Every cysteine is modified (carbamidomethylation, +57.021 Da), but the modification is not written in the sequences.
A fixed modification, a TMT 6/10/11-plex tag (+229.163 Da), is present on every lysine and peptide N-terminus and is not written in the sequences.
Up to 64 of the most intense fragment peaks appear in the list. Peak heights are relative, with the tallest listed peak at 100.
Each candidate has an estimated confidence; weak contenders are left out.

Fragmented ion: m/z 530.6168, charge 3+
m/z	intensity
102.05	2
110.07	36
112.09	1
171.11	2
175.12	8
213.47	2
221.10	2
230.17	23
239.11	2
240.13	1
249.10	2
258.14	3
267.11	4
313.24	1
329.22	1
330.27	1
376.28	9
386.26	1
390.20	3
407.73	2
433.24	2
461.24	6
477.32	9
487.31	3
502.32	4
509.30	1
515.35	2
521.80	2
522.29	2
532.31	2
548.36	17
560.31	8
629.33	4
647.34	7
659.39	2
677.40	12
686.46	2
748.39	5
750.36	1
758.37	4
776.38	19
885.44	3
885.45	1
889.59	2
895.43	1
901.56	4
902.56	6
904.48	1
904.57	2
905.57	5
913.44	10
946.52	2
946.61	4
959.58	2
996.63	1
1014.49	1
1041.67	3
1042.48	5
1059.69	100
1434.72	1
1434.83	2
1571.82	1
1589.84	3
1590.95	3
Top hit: CAVSEHEATK [0.99]
Error: +0.1 ppm
Intensity explained: 54%
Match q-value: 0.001
Protein match: Serotransferrin (TF, P02787)
Neutral mass: 1588.829 Da
Marked peaks:
102.05	2	imm. E
110.07	36	imm. H
112.09	1	unassigned
171.11	2	internal-AV
175.12	8	unassigned
213.47	2	unassigned
221.10	2	unassigned
230.17	23	whole tag
239.11	2	internal-EH-CO
240.13	1	internal-AVS-H2O
249.10	2	internal-EH-H2O
258.14	3	internal-AVS
267.11	4	internal-EH
313.24	1	unassigned
329.22	1	unassigned
330.27	1	unassigned
376.28	9	y1
386.26	1	unassigned
390.20	3	b1
407.73	2	y5^2+
433.24	2	a2
461.24	6	b2
477.32	9	y2
487.31	3	unassigned
502.32	4	unassigned
509.30	1	unassigned
515.35	2	unassigned
521.80	2	unassigned
522.29	2	unassigned
532.31	2	a3
548.36	17	y3
560.31	8	b3
629.33	4	b4-H2O
647.34	7	b4
659.39	2	y4-H2O
677.40	12	y4
686.46	2	unassigned
748.39	5	a5
750.36	1	unassigned
758.37	4	b5-H2O
776.38	19	b5
885.44	3	a6
885.45	1	unassigned
889.59	2	unassigned
895.43	1	b6-H2O
901.56	4	unassigned
902.56	6	unassigned
904.48	1	unassigned
904.57	2	unassigned
905.57	5	unassigned
913.44	10	b6
946.52	2	unassigned
946.61	4	unassigned
959.58	2	unassigned
996.63	1	unassigned
1014.49	1	a7
1041.67	3	unassigned
1042.48	5	b7
1059.69	100	unassigned
1434.72	1	unassigned
1434.83	2	unassigned
1571.82	1	unassigned
1589.84	3	precursor
1590.95	3	unassigned

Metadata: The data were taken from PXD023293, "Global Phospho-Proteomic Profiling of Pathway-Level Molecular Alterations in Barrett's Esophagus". In terms of species, the sample is from Homo sapiens. Recorded for this sample: material: esophageal biopsy; multiplexed: Barrett's esophagus, paired adjacent normal and non-Barrett's control biopsies. Proteins were digested with trypsin. The instrument in this experiment was Q Exactive HF-X. Processing: isotope clusters collapsed and converted to charge 1; other peaks left as measured.